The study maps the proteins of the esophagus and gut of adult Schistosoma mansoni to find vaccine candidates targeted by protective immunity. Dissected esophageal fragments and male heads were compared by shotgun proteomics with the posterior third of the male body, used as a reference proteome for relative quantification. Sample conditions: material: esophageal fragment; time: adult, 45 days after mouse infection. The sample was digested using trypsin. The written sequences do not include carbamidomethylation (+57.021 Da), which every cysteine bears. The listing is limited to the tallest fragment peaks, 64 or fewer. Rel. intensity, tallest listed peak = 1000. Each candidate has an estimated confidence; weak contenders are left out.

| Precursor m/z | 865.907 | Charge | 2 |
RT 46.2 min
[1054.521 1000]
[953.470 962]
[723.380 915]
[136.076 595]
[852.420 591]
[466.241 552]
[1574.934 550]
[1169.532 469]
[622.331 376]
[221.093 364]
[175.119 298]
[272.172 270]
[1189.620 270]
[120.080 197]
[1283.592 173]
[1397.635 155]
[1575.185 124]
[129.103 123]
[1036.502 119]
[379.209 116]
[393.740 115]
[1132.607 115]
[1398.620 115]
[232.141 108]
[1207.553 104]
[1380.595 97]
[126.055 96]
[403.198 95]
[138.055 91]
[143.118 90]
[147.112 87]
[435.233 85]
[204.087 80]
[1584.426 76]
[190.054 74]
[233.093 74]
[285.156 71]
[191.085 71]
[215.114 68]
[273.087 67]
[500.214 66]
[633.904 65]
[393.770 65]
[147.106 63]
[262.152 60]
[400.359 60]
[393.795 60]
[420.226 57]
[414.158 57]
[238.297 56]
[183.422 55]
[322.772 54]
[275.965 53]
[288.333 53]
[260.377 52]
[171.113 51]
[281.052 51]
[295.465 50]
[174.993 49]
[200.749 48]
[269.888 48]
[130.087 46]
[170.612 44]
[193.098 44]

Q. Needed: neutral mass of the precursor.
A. With 1.00728 as the proton mass, (m/z − 1.00728) × 2 = 1729.799 Da.

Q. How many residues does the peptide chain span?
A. Its length is 16 residues.

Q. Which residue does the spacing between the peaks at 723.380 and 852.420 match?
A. The distance between the peaks is 129.040, which fits the residue mass of glutamate (E), 129.043.

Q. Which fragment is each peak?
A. 175.119 y1 +R; 232.141 y2 +G; 379.209 y3 +F; 466.241 y4 +S; 622.331 y6 +GV; 723.380 y7 +T; 852.420 y8 +E; 953.470 y9 +T; 1054.521 y10 +T; 1283.592 y12 +ND; 1397.635 y13 +N; 221.093 b2 +YG; 215.114 y2-17; 1036.502 y10-18; 1380.595 y13-17; 193.098 a2; 143.118 internal GL-28; 171.113 internal GL; 285.156 internal GLN; 120.080 imm. F; 136.076 imm. Y

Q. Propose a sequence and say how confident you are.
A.
#1 YGLNNDTTETGVSFGR	0.99

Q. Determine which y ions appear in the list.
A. y1, y2, y3, y4, y6, y7, y8, y9, y10, y12 and y13.

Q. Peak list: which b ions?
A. b2.